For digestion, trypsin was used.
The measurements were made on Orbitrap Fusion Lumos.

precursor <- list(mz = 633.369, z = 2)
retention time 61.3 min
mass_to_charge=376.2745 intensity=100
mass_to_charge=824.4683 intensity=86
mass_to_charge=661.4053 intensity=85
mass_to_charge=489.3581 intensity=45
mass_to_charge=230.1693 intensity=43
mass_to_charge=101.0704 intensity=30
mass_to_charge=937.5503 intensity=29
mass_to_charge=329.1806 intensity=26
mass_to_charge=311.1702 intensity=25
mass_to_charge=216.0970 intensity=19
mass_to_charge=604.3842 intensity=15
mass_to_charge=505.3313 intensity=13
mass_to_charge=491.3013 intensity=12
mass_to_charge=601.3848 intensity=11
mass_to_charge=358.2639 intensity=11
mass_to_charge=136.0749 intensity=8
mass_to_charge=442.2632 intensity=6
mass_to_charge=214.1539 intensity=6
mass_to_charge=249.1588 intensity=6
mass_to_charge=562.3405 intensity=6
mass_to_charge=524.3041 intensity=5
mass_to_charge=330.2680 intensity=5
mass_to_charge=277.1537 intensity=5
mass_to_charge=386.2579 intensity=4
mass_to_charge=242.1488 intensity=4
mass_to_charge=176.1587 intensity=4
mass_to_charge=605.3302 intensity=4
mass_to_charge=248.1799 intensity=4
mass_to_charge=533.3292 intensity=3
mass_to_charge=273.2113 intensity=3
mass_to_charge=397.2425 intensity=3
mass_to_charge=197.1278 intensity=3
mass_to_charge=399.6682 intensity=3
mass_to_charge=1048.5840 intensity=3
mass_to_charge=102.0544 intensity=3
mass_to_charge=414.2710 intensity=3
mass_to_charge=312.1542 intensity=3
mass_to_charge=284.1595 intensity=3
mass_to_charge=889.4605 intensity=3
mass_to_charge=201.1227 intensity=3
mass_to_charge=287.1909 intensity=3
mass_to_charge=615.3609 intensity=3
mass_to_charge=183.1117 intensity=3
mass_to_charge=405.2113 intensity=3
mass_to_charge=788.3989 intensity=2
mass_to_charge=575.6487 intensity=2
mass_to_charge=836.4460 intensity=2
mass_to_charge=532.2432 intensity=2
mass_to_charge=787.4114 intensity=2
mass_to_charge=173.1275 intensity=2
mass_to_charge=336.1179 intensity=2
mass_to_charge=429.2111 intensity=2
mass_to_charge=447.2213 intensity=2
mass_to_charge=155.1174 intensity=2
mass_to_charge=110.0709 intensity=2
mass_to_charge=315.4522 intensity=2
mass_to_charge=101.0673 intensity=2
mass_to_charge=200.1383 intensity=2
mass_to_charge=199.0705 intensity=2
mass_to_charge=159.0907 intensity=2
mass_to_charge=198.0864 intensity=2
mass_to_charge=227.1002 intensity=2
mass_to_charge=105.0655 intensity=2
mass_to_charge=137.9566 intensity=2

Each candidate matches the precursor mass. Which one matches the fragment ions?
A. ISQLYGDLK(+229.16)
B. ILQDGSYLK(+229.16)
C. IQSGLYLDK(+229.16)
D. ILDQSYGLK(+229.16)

Best fit: A

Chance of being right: 99%
Peak labels: 101.07 -> imm. Q | 136.07 -> imm. Y | 173.13 -> a2 | 183.11 -> b2-H2O | 198.09 -> SQ-H2O internal | 201.12 -> b2 | 214.15 -> QL-CO internal | 216.10 -> SQ internal | 230.17 -> cleaved tag | 242.15 -> QL internal | 249.16 -> LY-CO internal | 277.15 -> LY internal | 311.17 -> b3-H2O | 312.15 -> b3-NH3 | 329.18 -> b3 | 336.12 -> YGD internal | 358.26 -> y1-H2O | 376.27 -> y1 | 405.21 -> QLY internal | 414.27 -> a4 | 442.26 -> b4 | 489.36 -> y2 | 524.30 -> y7-H2O++ | 604.38 -> y3 | 605.33 -> b5 | 661.41 -> y4 | 824.47 -> y5 | 937.55 -> y6 | 1048.58 -> y7-NH3